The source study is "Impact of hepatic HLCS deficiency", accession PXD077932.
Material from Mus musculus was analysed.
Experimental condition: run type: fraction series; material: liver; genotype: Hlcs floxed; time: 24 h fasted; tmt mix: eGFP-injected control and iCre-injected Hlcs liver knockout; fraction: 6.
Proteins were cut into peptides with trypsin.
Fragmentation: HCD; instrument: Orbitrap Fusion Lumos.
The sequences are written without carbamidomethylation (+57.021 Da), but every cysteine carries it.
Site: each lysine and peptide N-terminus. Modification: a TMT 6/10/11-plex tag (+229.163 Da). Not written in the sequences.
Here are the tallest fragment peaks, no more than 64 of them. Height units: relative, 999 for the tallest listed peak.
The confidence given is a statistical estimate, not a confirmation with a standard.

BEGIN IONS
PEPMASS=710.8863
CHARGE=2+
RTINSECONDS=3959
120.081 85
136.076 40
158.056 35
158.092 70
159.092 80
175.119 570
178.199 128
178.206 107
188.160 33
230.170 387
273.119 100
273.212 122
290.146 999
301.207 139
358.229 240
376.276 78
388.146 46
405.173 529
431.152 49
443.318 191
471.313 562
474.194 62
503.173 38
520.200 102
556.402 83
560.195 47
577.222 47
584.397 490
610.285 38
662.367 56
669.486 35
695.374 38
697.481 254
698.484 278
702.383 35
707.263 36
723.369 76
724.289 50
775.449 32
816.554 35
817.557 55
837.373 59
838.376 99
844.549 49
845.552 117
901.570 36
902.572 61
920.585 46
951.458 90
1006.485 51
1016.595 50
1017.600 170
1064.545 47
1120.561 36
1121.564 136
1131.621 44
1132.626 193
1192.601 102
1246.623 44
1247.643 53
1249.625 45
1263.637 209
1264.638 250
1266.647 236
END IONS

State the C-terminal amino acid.
R (arginine).

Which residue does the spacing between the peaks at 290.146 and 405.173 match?
The observed gap, 115.027, agrees with the residue mass of aspartate (D), 115.027.

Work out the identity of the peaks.
- y2, 290.146
- y1, 175.119
- b3, 471.313
- y3, 405.173
- b4, 584.397
- tag ion, 230.170
- b5, 697.481
- b2, 358.229
- a3, 443.318
- b1, 301.207
- a1, 273.212
- y4, 520.200
- y2-NH3, 273.119
- immonium F, 120.081
- a4, 556.402
- y1-NH3, 158.092
- y7, 837.373
- b8, 1016.595
- y6, 724.289
- b6, 844.549
- y5-NH3, 560.195
- y5, 577.222
- y3-NH3, 388.146
- b9, 1131.621
- y4-NH3, 503.173
- b7, 901.570
- y6-NH3, 707.263
- y10, 1120.561
- a5, 669.486
- a6, 816.554

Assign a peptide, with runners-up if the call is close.
AGLILFGN(deam)DDR (0.99)